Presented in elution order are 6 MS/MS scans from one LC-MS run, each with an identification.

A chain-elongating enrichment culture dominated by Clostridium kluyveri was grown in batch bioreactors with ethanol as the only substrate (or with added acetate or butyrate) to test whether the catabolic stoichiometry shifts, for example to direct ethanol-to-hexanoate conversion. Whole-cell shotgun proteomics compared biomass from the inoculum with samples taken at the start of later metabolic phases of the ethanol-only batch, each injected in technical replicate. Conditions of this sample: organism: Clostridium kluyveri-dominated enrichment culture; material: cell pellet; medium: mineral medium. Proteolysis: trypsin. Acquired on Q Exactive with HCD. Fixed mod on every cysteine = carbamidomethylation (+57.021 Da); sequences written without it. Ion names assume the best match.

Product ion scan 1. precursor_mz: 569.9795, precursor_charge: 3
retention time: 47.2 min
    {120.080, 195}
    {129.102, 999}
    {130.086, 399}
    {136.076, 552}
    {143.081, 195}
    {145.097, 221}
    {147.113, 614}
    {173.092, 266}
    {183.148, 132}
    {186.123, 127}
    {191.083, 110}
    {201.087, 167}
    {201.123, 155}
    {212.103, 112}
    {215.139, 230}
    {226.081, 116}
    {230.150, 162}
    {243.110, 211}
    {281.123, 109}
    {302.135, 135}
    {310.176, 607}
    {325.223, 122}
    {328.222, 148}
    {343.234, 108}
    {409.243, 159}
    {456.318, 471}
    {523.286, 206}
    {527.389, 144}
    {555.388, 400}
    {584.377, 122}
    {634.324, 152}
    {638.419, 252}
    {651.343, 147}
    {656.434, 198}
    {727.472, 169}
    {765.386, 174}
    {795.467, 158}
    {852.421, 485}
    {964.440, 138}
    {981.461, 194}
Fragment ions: 147.113 -> y1 +K, 310.176 -> y2 +Y, 409.243 -> y3 +V, 523.286 -> y4 +N, 651.343 -> y5 +Q, 765.386 -> y6 +N, 852.421 -> y7 +S, 981.461 -> y8 +E, 230.150 -> b2 +KT, 343.234 -> b3 +L, 456.318 -> b4 +I, 555.388 -> b5 +V, 656.434 -> b6 +T, 727.472 -> b7 +A, 129.102 -> y1-H2O, 130.086 -> y1-NH3, 634.324 -> y5-NH3, 964.440 -> y8-NH3, 325.223 -> b3-H2O, 638.419 -> b6-H2O, 527.389 -> a5, 145.097 -> int(TA-CO), 173.092 -> int(TA), 201.087 -> int(AE), 201.123 -> int(VT), 215.139 -> int(TL), 243.110 -> int(NQ), 302.135 -> int(TAE), 328.222 -> int(TLI), 136.076 -> immonium Y
Match: KTLIVTAESNQNVYK
Probability correct: 99%

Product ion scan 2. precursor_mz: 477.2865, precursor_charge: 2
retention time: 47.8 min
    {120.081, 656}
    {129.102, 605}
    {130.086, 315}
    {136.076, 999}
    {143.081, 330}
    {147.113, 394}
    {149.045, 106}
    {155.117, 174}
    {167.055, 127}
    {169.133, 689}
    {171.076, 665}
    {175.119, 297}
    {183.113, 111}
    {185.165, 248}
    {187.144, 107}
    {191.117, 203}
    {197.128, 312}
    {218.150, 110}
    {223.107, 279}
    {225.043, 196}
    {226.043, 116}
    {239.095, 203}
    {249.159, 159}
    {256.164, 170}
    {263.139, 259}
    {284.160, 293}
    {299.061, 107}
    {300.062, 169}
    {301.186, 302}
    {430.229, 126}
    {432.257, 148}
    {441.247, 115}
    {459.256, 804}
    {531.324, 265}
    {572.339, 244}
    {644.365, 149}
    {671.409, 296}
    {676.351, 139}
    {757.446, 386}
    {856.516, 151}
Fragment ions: 147.113 -> y1 +K, 301.186 -> y3 +GP, 430.229 -> y4 +E, 644.365 -> y6 +TI, 757.446 -> y7 +I, 856.516 -> y8 +V, 197.128 -> b2 +PV, 129.102 -> y1-H2O, 130.086 -> y1-NH3, 284.160 -> y3-NH3, 169.133 -> a2
Match: PVITIEGPK
Probability correct: 99%

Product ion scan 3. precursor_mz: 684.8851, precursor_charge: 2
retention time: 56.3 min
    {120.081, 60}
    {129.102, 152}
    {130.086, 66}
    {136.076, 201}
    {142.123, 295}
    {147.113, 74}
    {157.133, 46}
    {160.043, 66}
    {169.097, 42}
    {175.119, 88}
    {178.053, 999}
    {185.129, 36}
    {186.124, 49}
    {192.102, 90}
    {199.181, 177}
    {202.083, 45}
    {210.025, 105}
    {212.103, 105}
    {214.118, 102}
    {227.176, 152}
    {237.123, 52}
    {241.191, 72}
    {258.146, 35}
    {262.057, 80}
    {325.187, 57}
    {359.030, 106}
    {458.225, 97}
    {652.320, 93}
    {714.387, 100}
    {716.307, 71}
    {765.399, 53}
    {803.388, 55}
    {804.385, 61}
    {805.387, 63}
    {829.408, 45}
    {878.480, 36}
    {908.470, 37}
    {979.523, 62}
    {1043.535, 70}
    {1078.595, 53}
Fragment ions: 175.119 -> y1 +R, 716.307 -> y5, 829.408 -> y6 +L, 1043.535 -> y8 +TL, 227.176 -> b2 +IL, 652.320 -> y5-CH4SO, 765.399 -> y6-CH4SO, 199.181 -> a2
Match: ILVTLLHEM[Oxidation]QR
Probability correct: 90%

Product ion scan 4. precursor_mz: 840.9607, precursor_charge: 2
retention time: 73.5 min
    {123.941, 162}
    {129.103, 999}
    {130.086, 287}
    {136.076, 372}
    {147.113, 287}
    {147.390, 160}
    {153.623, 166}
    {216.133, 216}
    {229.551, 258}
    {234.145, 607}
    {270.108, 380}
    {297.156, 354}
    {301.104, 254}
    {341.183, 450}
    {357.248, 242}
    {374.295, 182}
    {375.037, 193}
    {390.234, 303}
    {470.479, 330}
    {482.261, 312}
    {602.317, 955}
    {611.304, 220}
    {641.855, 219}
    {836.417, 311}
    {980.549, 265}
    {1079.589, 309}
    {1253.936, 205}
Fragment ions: 147.113 -> y1 +K, 234.145 -> y2 +S, 390.234 -> y4 +GV, 602.317 -> y6 +PD, 980.549 -> b9, 1079.589 -> b10 +V, 129.103 -> y1-H2O, 130.086 -> y1-NH3, 216.133 -> y2-H2O, 482.261 -> b9-NH3^2, 270.108 -> int(PGD), 611.304 -> int(PGDVIE)
Match: KPGDVIEIQVPDGVSK
Probability correct: 90%

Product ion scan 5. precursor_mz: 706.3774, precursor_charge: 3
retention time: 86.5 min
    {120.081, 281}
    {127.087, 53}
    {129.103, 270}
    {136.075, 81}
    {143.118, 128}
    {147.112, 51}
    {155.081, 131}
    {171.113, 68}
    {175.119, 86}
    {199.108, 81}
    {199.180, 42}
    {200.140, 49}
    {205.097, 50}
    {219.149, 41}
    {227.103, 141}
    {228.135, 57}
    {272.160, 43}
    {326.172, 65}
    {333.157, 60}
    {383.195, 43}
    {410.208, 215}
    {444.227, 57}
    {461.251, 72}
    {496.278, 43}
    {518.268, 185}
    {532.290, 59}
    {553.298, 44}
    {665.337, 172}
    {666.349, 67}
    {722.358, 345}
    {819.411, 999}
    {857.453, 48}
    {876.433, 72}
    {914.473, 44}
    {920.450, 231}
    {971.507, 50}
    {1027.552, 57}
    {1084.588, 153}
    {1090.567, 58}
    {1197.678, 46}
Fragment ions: 175.119 -> y1 +R, 461.251 -> y4 +GTQ, 518.268 -> y5 +G, 665.337 -> y6 +F, 722.358 -> y7 +G, 819.411 -> y8 +P, 410.208 -> y8^2, 920.450 -> y9 +T, 1090.567 -> y11 +GI, 200.140 -> b2 +AK, 532.290 -> b5 +FGQ, 857.453 -> b8 +PEV, 914.473 -> b9 +G, 1027.552 -> b10 +L, 1084.588 -> b11 +G, 444.227 -> y4-NH3, 127.087 -> int(PG-CO), 143.118 -> int(GL-CO), 155.081 -> int(PG), 171.113 -> int(GL), 199.108 -> int(TP), 205.097 -> int(FG), 227.103 -> int(PE), 228.135 -> int(GLG), 272.160 -> int(GIT), 326.172 -> int(PEV), 333.157 -> int(FGQ), 383.195 -> int(PEVG), 496.278 -> int(PEVGL), 553.298 -> int(PEVGLG), 120.081 -> immonium F
Match: AKFGQPEVGLGITPGFGGTQR
Probability correct: 99%

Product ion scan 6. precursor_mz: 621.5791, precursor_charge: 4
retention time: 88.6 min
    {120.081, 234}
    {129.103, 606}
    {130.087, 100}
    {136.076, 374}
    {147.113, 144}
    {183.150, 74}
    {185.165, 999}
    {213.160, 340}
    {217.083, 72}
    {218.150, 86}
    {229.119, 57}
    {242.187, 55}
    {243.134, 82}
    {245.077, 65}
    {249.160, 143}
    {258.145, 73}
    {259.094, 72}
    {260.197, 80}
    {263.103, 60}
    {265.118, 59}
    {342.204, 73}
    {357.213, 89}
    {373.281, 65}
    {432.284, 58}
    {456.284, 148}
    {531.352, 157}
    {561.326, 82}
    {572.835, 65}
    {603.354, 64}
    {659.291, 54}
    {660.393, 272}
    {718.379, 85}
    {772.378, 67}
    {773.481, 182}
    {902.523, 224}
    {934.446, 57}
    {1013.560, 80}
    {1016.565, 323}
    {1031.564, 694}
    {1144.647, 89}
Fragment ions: 147.113 -> y1 +K, 218.150 -> y2 +A, 432.284 -> y4 +TL, 561.326 -> y5 +E, 660.393 -> y6 +V, 1016.565 -> y10, 1144.647 -> y11 +K, 572.835 -> y11^2, 258.145 -> b2 +KE, 357.213 -> b3 +V, 456.284 -> b4 +V, 603.354 -> b5 +F, 718.379 -> b6 +D, 934.446 -> b8 +TD, 129.103 -> y1-H2O, 130.087 -> y1-NH3, 120.081 -> immonium F, 136.076 -> immonium Y
Match: KEVVFDTDEYIKPGTTVETLAK
Probability correct: 99%